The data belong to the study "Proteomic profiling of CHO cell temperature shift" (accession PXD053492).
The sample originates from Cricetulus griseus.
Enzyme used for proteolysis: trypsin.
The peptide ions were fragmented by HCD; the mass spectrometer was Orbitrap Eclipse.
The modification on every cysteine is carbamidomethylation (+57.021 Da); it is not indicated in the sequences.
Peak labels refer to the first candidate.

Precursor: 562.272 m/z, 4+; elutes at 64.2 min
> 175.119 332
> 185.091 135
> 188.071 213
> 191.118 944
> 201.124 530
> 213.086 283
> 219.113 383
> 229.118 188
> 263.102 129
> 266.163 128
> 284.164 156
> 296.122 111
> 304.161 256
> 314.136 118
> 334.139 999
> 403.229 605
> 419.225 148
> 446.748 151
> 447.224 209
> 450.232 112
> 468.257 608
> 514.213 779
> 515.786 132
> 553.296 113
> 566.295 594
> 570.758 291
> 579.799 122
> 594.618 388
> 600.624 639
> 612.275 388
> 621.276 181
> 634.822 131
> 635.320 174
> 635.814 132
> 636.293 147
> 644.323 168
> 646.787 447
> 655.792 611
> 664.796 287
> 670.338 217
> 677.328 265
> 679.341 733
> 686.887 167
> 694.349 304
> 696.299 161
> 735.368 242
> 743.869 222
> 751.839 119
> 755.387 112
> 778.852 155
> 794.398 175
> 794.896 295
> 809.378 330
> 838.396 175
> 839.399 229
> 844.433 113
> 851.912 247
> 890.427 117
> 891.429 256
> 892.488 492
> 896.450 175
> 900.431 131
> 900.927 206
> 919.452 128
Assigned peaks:
  468.257 y4
  284.164 y5++ +V
  892.488 y8 +PEV
  446.748 y8++
  579.799 y10++ +EH
  679.341 y12++ +AQ
  743.869 y13++ +E
  794.398 y14++ +T
  851.912 y15++ +D
  900.431 y16++ +P
  600.624 y16+++
  219.113 b2 +AF
  334.139 b3 +D
  447.224 b4 +L
  266.163 y2-H2O
  634.822 y11-H2O++
  635.320 y11-NH3++
  670.338 y12-H2O++
  891.429 y16-H2O++
  191.118 a2
  296.122 PDT-H2O internal
  314.136 PDT internal
  514.213 PDTEA internal
  794.896 y14++ M+1
  900.927 y16++ M+1
Candidate: AFDLPDTEAQEHPEVVPSHK (99%)
Modified residues: none | Formula: C99H148N26O34 | Theoretical neutral mass: 2245.0651 Da | Bond coverage: 11 of 19 | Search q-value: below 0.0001 | Neutral mass: 2245.059 Da | Order taken from the database: A1-F2, A9-Q10, E11-H12, P13-V15, P17-K20
Apparently also in the isolation window: FQSSHHSTDITSLDQYVER, 4+, precursor 563.26. Ions: y1 175.119, y2 304.161, y3 403.229, y4 566.295, y5 694.349, y6 809.378